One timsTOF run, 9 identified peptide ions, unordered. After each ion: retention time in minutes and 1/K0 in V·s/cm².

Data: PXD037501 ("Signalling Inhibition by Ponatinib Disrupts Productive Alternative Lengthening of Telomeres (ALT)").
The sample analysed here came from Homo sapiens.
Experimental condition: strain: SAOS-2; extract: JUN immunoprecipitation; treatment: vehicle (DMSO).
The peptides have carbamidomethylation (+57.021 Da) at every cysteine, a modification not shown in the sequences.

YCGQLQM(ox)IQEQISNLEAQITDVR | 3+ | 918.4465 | 86.5 min | 1.036
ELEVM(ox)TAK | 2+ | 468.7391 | 14.9 min | 0.779
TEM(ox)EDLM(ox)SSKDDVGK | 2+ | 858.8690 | 14.1 min | 1.004
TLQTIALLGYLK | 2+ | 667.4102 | 79.4 min | 0.991
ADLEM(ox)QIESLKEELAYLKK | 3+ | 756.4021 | 77.8 min | 0.952
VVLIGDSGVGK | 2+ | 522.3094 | 34.7 min | 0.820
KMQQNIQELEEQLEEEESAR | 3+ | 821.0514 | 63.9 min | 0.867
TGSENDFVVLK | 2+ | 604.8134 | 40.3 min | 0.853
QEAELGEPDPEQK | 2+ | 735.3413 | 22.2 min | 0.921